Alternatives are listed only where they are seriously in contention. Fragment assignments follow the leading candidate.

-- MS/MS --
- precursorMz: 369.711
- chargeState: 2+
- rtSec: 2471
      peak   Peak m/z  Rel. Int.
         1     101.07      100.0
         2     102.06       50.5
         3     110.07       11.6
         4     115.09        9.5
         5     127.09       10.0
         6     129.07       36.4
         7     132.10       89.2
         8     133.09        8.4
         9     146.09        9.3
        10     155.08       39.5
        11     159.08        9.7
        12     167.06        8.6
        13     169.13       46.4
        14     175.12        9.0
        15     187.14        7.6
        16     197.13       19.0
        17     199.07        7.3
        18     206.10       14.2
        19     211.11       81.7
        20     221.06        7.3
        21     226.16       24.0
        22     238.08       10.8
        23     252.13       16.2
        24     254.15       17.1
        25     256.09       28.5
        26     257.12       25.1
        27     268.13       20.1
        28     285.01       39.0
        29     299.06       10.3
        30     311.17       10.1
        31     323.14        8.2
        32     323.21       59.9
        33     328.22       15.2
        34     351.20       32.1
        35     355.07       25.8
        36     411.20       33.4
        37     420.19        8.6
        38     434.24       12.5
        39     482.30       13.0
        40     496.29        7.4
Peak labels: 132.10: y1 | 328.22: y3 | 482.30: y5 | 129.07: b2 | 257.12: b3 | 411.20: b5 | 101.07: a2 | 252.13: int. PGP | 254.15: int. GPV | 351.20: int. PGPV
Candidate: GAQPGPVL (high)
PTMs: none; Theoretical neutral mass: 737.4072 Da; Explained intensity: 38%; Measured neutral mass: 737.407 Da

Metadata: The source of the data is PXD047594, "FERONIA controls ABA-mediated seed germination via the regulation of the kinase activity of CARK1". Species of origin: Arabidopsis thaliana. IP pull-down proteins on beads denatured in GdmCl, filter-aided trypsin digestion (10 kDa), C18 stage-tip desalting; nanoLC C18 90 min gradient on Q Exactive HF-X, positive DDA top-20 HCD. Conditions of this sample: material: immunoprecipitated protein; extract: immunoprecipitation, tryptic digest. Protein digestion was performed with trypsin. Which fragmentation method? HCD.